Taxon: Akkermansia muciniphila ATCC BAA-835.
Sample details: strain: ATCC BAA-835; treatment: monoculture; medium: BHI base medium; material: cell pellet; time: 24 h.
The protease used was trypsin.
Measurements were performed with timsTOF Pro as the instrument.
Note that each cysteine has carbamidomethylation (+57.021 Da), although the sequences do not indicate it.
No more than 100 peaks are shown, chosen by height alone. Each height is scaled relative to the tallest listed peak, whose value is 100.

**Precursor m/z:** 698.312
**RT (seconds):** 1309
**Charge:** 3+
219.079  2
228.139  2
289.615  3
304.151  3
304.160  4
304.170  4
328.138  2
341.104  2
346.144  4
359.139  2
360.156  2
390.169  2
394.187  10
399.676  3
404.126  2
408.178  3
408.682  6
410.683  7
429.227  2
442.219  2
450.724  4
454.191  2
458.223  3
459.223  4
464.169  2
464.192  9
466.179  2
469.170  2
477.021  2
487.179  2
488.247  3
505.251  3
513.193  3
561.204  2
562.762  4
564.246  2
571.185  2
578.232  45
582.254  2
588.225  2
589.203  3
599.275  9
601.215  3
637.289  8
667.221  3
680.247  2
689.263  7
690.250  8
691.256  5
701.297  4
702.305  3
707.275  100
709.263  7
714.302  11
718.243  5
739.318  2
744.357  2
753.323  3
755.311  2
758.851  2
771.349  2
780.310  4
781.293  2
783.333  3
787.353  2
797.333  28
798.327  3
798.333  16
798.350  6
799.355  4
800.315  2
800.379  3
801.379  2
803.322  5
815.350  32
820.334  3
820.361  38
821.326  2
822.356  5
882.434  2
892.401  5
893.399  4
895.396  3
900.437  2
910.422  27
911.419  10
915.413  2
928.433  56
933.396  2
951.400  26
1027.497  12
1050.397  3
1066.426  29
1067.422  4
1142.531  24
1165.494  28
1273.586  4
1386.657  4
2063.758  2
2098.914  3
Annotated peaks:
304.160,y2
464.192,y3
578.232,y4
707.275,y5
820.361,y6
410.683,y6 2+
951.400,y7
1066.426,y8
1165.494,y9
933.396,y16 2+
599.275,b6
714.302,b7
815.350,b8
928.433,b9
1027.497,b10
1142.531,b11
1386.657,b13
561.204,y4-NH3
689.263,y5-H2O
690.250,y5-NH3
739.318,y12-NH3 2+
454.191,b5-NH3
582.254,b6-NH3
797.333,b8-H2O
798.327,b8-NH3
910.422,b9-H2O
787.353,a8
900.437,a9
346.144,int VDM
360.156,int DML
458.223,int QDTI
459.223,int IVDM
691.256,y5-NH3 isotope
798.333,b8-H2O isotope
911.419,b9-H2O isotope
1067.422,y8 isotope
Putative IDs:
#1 LNGDAQDTIVDMLENCER | confident
Chemical formula: C83H137N25O34S2 | Calculated mass: 2091.9201 Da | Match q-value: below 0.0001 | Source protein: Uncharacterized protein (Amuc_1213, B2URF3) | Organism: Akkermansia muciniphila | Measured neutral mass: 2091.914 Da